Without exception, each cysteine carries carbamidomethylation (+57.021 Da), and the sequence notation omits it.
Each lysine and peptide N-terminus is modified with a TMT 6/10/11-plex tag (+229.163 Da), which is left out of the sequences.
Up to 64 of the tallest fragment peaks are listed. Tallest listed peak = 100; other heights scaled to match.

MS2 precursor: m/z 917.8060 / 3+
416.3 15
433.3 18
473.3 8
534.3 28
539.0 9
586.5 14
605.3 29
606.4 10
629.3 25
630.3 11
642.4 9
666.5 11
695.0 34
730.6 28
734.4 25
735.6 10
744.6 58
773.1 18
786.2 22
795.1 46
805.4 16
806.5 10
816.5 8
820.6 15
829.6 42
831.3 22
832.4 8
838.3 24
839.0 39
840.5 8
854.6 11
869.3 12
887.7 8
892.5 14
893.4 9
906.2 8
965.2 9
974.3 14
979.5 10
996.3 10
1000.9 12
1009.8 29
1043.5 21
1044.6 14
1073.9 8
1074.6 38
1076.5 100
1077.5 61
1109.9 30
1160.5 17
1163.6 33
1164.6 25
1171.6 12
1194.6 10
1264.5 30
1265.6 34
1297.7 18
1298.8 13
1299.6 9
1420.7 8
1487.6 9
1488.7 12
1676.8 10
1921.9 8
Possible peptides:
  RQDSDLVQCGVTSPSSAEATGK (99%)
PTMs: only the fixed ones
Monoisotopic mass: 2750.3911 Da
Share of listed intensity explained: 70%
Backbone bonds with an ion: 16 of 21
Protein's organism: Homo sapiens
Fragment assignments: 1076.5 (y9), 1077.5 (y9 iso1), 744.6 (b11++), 795.1 (b12++), 829.6 (b13-H2O++), 695.0 (b10++), 1163.6 (y10), 1264.5 (y11), 1109.9 (b19++), 605.3 (y4), 534.3 (y3), 629.3 (b3), 1164.6 (y10 iso1), 734.4 (y5), 838.3 (b13++), 831.3 (b5), 1043.5 (b7), 433.3 (y2), 1160.5 (b20++), 805.4 (y6), 416.3 (y2-NH3 or b5++), 974.3 (b16++), 1044.6 (b7 iso1), 892.5 (y7), 586.5 (b8++), 1000.9 (b17-NH3++ or b17-H2O++), 1171.6 (b8), 666.5 (b9++), 630.3 (b3 iso1), 979.5 (y8), 735.6 (y5 iso1), 606.4 (y4 iso1), 806.5 (y6 iso1), 539.0 (y9++), 893.4 (y7 iso1), 965.2 (b16-H2O++), 1487.6 (b11), 832.4 (b5 iso1), 1420.7 (y13), 1073.9 (b18++)

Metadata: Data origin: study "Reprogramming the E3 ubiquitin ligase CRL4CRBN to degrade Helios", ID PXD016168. This sample is of Homo sapiens origin. Sample conditions: run type: fraction series; strain: Jurkat; material: cells; health: T-cell acute lymphoblastic leukemia cell line; time: 4 hours; tmt channels: vehicle (DMSO) x3, ALV1 1 µM, ALV2 1 µM; fraction: 5. The protease used was trypsin. Which instrument and fragmentation? Orbitrap Fusion Lumos and CID. Low-resolution MS/MS; allow 0.5 m/z on fragment masses.